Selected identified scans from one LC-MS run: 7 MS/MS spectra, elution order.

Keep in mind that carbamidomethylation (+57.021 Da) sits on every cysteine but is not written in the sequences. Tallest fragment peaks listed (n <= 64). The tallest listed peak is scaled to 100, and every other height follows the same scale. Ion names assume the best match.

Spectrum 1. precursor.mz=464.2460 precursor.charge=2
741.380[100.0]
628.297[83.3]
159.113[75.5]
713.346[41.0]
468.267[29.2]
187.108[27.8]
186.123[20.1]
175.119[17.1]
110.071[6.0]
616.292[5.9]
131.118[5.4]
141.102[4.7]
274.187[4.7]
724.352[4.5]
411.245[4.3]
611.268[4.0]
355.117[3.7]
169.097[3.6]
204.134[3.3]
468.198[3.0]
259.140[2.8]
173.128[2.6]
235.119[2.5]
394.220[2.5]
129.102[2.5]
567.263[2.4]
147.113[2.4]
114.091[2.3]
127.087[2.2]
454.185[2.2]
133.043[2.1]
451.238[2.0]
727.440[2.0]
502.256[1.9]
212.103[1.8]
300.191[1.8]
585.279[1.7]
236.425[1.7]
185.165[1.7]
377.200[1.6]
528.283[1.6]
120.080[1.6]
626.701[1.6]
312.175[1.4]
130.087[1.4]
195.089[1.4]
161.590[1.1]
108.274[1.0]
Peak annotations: 175.119: y1, 274.187: y2, 411.245: y3, 468.267: y4, 628.297: y5, 741.380: y6, 187.108: b2, 300.191: b3, 394.220: y3-NH3, 451.238: y4-NH3, 611.268: y5-NH3, 724.352: y6-NH3, 169.097: b2-H2O, 159.113: a2, 195.089: int GH, 355.117: int CGH, 454.185: int CGHV, 468.198: int LCGH, 110.071: immonium H, 133.043: immonium C(cam)
Matches:
- SVLCGHVR (0.99)
Modified residues: only the fixed ones
Backbone bonds with an ion: 6 of 7

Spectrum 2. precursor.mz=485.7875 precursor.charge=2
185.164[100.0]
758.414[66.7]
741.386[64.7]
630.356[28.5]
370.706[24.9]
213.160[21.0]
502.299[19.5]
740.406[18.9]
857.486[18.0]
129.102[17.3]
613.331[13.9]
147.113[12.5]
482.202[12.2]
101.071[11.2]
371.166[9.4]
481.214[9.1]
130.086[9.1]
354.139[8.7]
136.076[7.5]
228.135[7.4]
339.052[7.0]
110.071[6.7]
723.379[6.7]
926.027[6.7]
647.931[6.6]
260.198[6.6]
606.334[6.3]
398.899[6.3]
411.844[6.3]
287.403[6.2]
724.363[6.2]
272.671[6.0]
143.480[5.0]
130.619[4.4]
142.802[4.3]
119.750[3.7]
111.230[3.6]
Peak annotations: 147.113: y1, 260.198: y2, 502.299: y4, 630.356: y5, 758.414: y6, 857.486: y7, 213.160: b2, 129.102: y1-H2O, 130.086: y1-NH3, 613.331: y5-NH3, 741.386: y6-NH3, 185.164: a2, 228.135: int VQ, 371.166: int QQN, 101.071: immonium Q
Matches:
- LVQQNQLK (0.99)
Modified residues: none
Backbone bonds with an ion: 6 of 7

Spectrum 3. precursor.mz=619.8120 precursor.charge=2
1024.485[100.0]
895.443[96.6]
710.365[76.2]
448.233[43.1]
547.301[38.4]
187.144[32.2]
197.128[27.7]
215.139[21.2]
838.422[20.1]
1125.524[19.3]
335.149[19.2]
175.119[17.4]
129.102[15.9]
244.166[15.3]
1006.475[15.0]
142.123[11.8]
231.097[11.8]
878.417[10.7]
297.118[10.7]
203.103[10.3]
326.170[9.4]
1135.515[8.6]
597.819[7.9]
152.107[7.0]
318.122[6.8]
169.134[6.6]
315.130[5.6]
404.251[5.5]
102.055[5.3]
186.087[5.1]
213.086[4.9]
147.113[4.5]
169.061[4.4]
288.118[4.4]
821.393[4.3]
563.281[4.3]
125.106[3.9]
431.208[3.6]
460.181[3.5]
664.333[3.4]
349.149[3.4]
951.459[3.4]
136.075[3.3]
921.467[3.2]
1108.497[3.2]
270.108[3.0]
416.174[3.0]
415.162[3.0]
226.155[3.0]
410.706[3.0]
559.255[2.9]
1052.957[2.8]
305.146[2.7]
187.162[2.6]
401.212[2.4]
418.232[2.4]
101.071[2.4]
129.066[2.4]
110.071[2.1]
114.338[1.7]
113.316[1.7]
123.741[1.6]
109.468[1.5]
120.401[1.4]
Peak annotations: 175.119: y1, 335.149: y2, 448.233: y3, 547.301: y4, 710.365: y5, 838.422: y6, 895.443: y7, 1024.485: y8, 1125.524: y9, 215.139: b2, 318.122: y2-NH3, 431.208: y3-NH3, 821.393: y6-NH3, 878.417: y7-NH3, 1006.475: y8-H2O, 1108.497: y9-NH3, 197.128: b2-H2O, 326.170: b3-H2O, 187.144: a2, 186.087: int GQ, 203.103: int TE-CO, 213.086: int TE-H2O, 231.097: int TE, 270.108: int TEG-H2O, 288.118: int TEG, 297.118: int EGQ-H2O, 315.130: int EGQ, 349.149: int GQY, 416.174: int TEGQ, 101.071: immonium Q, 102.055: immonium E, 136.075: immonium Y
Matches:
- LTEGQYVLCR (0.99)
Modified residues: only the fixed ones
Backbone bonds with an ion: 9 of 9

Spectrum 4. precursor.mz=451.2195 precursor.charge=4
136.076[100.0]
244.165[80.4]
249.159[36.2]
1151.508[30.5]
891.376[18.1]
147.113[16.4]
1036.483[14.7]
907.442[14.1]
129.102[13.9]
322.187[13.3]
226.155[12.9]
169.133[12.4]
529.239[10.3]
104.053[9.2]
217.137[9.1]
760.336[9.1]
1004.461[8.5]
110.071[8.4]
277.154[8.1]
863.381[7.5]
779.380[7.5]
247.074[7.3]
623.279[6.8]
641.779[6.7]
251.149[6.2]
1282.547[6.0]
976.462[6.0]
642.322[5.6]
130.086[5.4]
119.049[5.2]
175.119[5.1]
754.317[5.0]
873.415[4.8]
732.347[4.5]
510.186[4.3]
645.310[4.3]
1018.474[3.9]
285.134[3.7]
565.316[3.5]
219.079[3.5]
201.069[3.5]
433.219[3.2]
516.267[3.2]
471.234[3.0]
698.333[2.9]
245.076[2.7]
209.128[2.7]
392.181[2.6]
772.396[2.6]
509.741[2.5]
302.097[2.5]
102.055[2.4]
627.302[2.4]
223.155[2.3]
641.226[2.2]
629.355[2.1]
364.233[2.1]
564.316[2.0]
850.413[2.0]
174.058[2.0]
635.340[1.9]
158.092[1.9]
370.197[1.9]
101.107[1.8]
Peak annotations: 147.113: y1, 244.165: y2, 635.340: y5, 772.396: y6, 277.154: b2, 129.102: y1-H2O, 130.086: y1-NH3, 226.155: y2-H2O, 249.159: a2, 219.079: int MD-CO, 223.155: int HL-CO, 245.076: int DE, 247.074: int MD, 251.149: int HL, 302.097: int DEG, 322.187: int AHL, 364.233: int LHI, 392.181: int IYD, 529.239: int HIYD, 101.107: immonium K, 102.055: immonium E, 104.053: immonium M, 110.071: immonium H, 136.076: immonium Y
Matches:
- YLMDEGAHLHIYDPK (0.90)
Modified residues: none
Backbone bonds with an ion: 5 of 14

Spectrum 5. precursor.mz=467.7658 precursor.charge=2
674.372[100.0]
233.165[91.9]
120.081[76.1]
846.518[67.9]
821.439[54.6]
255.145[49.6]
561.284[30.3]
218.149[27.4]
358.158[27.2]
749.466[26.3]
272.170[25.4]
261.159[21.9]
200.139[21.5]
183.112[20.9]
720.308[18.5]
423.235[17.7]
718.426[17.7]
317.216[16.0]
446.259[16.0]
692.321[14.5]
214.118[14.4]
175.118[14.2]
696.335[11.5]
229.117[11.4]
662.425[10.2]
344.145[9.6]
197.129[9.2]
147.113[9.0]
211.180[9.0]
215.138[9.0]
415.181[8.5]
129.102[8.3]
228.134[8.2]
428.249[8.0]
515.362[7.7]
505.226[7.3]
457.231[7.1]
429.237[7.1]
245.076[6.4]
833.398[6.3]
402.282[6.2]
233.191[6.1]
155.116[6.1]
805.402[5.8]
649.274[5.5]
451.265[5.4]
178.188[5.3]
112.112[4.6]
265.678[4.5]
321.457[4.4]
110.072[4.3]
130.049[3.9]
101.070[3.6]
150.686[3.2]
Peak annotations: 147.113: y1, 218.149: y2, 317.216: y3, 446.259: y4, 561.284: y5, 674.372: y6, 821.439: y7, 261.159: b2, 129.102: y1-H2O, 200.139: y2-H2O, 428.249: y4-H2O, 429.237: y4-NH3, 233.165: a2, 229.117: int LD, 245.076: int DE, 344.145: int DEV, 358.158: int LDE, 415.181: int DEVA, 457.231: int LDEV, 505.226: int FLDE, 120.081: immonium F
Matches:
- LFLDEVAK (0.99)
Modified residues: none
Backbone bonds with an ion: 7 of 7

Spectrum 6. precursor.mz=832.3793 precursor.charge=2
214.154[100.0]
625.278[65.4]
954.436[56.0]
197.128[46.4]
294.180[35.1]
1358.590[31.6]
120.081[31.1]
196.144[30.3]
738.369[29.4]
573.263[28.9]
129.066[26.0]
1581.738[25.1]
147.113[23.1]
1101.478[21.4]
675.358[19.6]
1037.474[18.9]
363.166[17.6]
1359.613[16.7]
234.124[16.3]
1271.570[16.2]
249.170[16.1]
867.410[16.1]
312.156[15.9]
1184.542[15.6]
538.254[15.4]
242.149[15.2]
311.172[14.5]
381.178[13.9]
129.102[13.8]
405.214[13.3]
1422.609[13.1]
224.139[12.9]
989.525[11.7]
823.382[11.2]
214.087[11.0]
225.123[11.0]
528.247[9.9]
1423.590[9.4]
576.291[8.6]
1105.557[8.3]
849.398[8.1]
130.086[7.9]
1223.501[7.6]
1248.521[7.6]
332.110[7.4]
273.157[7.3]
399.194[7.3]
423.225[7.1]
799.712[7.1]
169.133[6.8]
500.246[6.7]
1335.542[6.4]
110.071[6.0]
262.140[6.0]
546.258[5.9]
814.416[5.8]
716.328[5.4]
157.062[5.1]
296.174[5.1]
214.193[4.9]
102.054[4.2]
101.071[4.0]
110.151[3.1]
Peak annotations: 147.113: y1, 294.180: y2, 423.225: y3, 538.254: y4, 625.278: y5, 738.369: y6, 867.410: y7, 954.436: y8, 1101.478: y9, 1248.521: y10, 1422.609: y12, 242.149: b2, 129.102: y1-H2O, 130.086: y1-NH3, 405.214: y3-H2O, 849.398: y7-H2O, 1037.474: y9-CH4SO, 1184.542: y10-CH4SO, 1271.570: y11-CH4SO, 224.139: b2-H2O, 225.123: b2-NH3, 311.172: b3-H2O, 312.156: b3-NH3, 399.194: b4-NH3, 546.258: b5-NH3, 1223.501: b11-H2O, 101.071: a1, 214.154: a2, 823.382: p-H2O^2, 332.110: int SDE, 102.054: immonium E, 120.081: immonium F
Matches:
- QISSFM(+15.99)SEISDEFK (0.99)
Modified residues: oxidation on M6
Backbone bonds with an ion: 11 of 13

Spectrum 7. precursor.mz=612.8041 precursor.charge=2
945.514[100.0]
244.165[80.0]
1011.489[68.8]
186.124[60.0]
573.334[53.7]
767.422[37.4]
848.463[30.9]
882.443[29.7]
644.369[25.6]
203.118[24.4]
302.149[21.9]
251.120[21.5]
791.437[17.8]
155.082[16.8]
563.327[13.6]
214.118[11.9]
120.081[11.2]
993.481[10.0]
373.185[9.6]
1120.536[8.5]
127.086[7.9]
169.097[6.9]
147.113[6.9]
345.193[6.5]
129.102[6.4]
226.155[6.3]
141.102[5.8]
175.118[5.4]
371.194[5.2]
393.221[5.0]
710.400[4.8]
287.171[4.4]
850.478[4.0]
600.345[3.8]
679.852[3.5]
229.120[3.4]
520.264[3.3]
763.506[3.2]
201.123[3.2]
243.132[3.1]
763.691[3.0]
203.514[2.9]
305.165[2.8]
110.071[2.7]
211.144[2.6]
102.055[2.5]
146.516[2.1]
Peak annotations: 175.118: y1, 393.221: y3, 563.327: y5, 710.400: y6, 767.422: y7, 882.443: y8, 1011.489: y9, 214.118: b2, 305.165: y2-NH3, 993.481: y9-H2O, 186.124: a2, 102.055: immonium E, 120.081: immonium F
Matches:
- NVEDGFGIAFR (0.99)
Modified residues: none
Backbone bonds with an ion: 7 of 10

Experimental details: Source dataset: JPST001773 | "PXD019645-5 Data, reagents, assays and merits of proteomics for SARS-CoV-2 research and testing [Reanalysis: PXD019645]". Deep-scale proteomes of cell line models used in SARS-CoV-2 research (Calu-3, Caco-2, ACE2-transfected A549, Vero E6) and proteome changes upon viral infection of Vero E6 cells, reanalysed here. Digestion enzyme: trypsin. Acquisition instrument: Orbitrap Fusion Lumos.